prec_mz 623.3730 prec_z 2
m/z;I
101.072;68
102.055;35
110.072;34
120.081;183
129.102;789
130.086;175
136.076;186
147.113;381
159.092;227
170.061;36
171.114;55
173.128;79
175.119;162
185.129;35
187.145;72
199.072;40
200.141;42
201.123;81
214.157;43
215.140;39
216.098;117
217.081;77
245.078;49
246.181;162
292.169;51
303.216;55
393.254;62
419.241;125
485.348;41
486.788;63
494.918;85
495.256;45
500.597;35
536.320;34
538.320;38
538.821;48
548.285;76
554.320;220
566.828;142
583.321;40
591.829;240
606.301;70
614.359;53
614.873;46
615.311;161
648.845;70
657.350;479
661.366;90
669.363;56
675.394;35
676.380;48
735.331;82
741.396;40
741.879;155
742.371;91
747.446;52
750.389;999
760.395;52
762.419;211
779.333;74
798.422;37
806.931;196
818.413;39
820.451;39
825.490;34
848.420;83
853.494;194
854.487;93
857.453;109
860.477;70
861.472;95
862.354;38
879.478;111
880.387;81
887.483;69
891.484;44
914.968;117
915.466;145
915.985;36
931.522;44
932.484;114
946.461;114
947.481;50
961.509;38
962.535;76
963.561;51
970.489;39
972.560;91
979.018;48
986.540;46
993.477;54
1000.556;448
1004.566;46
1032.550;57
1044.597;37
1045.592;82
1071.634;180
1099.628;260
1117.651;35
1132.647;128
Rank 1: IGLNDRLAFVK (99%)
PTMs: none
Calculated mass: 1244.7241 Da
Precursor error: +5.9 ppm
Share of listed intensity explained: 32%
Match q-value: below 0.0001
Precursor neutral mass: 1244.731 Da
Order not shown by the fragments: N4-R6, L7-A8
Fragment ions: 129.102 [y1-H2O] | 1000.556 [b9] | 147.113 [y1] | 1099.628 [b10] | 853.494 [b8] | 120.081 [Imm-F] | 1071.634 [a10] | 130.086 [y1-NH3] | 246.181 [y2] | 566.828 [y10++] | 1132.647 [y10] | 972.560 [a9] | 962.535 [y8] | 393.254 [y3] | 669.363 [b6] | 171.114 [b2] | 614.359 [parent-H2O++] | 538.821 [y9++ isotope] | 495.256 [b5-H2O] | 538.320 [y9++] | 825.490 [a8]

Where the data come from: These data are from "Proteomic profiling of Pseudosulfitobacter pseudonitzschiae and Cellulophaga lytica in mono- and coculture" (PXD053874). Species in the dataset: Cellulophaga lytica and Pseudosulfitobacter pseudonitzschiae. Recorded for this sample: material: cells from agar colonies; medium: RMAR agar (1.2% agar). Protease used: trypsin. Recorded with HCD fragmentation (instrument: Orbitrap Exploris 480).